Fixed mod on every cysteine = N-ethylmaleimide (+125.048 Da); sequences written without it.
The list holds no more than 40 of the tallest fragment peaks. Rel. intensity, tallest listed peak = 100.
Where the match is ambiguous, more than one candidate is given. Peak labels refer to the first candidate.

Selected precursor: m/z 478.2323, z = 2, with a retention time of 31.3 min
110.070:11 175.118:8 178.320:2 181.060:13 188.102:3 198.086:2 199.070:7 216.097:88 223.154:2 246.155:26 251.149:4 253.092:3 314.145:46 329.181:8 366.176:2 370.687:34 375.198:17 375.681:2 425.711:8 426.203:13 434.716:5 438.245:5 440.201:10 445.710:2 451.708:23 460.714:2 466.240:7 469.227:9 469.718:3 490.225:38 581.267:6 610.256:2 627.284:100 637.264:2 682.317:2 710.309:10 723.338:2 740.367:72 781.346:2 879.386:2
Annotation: 175.118 y1; 246.155 y2; 375.198 y3; 490.225 y4; 627.284 y5; 314.145 y5²⁺; 740.367 y6; 370.687 y6²⁺; 434.716 y7²⁺; 216.097 b2; 329.181 b3; 466.240 b4; 581.267 b5; 710.309 b6; 781.346 b7; 610.256 y5-NH3; 723.338 y6-NH3; 425.711 y7-H2O²⁺; 426.203 y7-NH3²⁺; 198.086 b2-H2O; 199.070 b2-NH3; 188.102 a2; 438.245 a4; 682.317 a6; 469.227 parent-H2O²⁺; 469.718 parent-NH3²⁺; 223.154 int(IH-CO); 251.149 int(IH); 253.092 int(HD); 366.176 int(IHD); 110.070 Imm-H
Putative IDs: {"SQIHDEAR": "99%"}
Modified residues: none
Elemental formula: C38H62N14O15
Monoisotopic mass: 954.4519 Da
Matched intensity: 90%
Cleavages seen: 7 of 7
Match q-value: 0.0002
Neutral mass: 954.450 Da
Cleavage: one end was not made by the enzyme
Order not shown by the fragments: none

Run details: Species listed for the study: Yarrowia lipolytica and Rhodotorula toruloides. Proteolytic enzyme: trypsin. Fragmentation by HCD.